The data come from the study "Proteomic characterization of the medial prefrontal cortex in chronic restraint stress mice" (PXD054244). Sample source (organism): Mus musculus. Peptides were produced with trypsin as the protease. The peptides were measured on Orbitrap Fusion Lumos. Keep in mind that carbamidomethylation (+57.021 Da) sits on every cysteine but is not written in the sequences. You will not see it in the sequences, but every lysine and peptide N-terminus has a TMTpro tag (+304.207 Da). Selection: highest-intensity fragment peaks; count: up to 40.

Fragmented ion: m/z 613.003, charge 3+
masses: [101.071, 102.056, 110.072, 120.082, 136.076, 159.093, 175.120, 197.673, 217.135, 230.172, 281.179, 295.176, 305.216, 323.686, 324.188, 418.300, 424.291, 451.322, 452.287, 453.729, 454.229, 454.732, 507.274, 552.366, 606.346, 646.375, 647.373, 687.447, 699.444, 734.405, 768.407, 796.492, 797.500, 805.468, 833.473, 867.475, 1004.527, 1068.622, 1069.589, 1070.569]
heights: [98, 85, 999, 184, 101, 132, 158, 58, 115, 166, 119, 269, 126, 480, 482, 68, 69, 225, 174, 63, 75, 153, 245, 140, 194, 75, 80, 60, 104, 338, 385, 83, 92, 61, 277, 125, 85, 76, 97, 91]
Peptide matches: {"SDVQVHVPTFTFR": "99%"}
Chemical formula: C78[13C]7H130N20[15N]2O23; Calculated mass: 1835.9855 Da; Matched intensity: 47%; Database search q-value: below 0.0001; Order taken from the database: S1-D2, P8-F12
Fragment annotation: 101.071 [Q immonium], 110.072 [H immonium], 120.082 [F immonium], 175.120 [y1], 305.216 [tag ion], 507.274 [b2], 606.346 [b3], 734.405 [b4], 768.407 [y6], 833.473 [b5], 867.475 [y7], 1004.527 [y8], 1069.589 [b7]